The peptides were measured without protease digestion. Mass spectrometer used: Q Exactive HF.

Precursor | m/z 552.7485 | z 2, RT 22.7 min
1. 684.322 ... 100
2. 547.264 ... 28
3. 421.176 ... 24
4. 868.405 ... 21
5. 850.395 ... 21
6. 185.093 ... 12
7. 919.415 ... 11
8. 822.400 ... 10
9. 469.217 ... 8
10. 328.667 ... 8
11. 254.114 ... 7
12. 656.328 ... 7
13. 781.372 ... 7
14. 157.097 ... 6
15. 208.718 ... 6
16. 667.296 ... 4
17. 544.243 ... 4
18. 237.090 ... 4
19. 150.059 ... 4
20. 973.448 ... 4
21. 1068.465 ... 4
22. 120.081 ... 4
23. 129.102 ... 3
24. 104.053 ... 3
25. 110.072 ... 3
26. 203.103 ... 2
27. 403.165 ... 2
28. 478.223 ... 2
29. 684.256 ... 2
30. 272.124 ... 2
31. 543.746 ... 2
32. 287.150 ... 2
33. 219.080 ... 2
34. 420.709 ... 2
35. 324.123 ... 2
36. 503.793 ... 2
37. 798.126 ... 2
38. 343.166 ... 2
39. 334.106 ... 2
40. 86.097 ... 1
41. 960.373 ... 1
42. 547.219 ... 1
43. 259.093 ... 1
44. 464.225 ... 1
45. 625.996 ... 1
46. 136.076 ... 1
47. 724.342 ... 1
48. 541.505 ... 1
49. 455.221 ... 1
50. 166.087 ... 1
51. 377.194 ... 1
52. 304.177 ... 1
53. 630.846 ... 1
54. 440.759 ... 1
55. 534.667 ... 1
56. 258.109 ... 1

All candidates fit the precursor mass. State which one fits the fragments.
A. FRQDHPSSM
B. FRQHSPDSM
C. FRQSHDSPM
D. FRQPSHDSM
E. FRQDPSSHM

Best fit: A
Matched b and y ions: 10 for A, 8 for B, 5 for C, 6 for D and 4 for E.

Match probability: 99%
Marked peaks: 104.053 M immonium, 110.072 H immonium, 120.081 F immonium, 150.059 y1, 157.097 internal PS-CO, 185.093 internal PS, 219.080 y2-H2O, 237.090 y2, 254.114 internal PSS-H2O, 272.124 internal PSS, 287.150 b2-NH3, 304.177 b2, 324.123 y3, 403.165 y4-H2O, 421.176 y4, 469.217 b8-H2O^2, 478.223 b8^2, 543.746 precursor-H2O^2, 547.264 b4, 656.328 a5, 667.296 b5-NH3, 684.322 b5, 781.372 b6, 850.395 b7-H2O, 868.405 b7